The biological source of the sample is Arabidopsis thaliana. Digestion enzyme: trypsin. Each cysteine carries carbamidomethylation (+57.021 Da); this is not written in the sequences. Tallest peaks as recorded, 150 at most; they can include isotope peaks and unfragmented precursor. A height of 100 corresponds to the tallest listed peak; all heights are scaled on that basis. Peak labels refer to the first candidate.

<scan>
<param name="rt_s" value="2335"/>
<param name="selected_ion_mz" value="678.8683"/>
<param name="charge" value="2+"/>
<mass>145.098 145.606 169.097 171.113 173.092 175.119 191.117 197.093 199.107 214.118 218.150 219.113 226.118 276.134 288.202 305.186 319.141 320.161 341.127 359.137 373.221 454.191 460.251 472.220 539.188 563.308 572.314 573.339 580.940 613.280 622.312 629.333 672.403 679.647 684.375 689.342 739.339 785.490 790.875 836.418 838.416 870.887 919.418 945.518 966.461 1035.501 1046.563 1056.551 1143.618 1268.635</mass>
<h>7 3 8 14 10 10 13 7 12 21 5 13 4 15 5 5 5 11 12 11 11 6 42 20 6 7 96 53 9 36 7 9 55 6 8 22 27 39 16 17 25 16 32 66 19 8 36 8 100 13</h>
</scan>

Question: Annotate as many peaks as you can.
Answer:
mz,ion
175.12,y1
373.22,y3
460.25,y4
573.34,y5
672.40,y6
785.49,y7
945.52,y8
1046.56,y9
1143.62,y10
572.31,y10(2+)
629.33,y11(2+)
214.12,b2
563.31,y10-H2O(2+)
197.09,b2-NH3
171.11,PT-CO internal
199.11,PT internal
341.13,PTC-H2O internal
359.14,PTC internal
472.22,PTCL internal
684.38,PTCLVL internal

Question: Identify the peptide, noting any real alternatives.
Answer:
  VNPTCLVLSPTR (confidence 99%)

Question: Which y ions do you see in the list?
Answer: y1, y3, y4, y5, y6, y7, y8, y9, y10 and y11.

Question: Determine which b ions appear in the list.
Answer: b2.

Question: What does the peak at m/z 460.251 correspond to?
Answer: mz=460.251; ion=y4; description=the last 4 residues (SPTR), charge 1+

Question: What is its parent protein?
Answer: DEAD-box ATP-dependent RNA helicase 5 (RH5, Q9C551), residues 190 to 201; the same sequence is also encoded elsewhere (other genes: 2).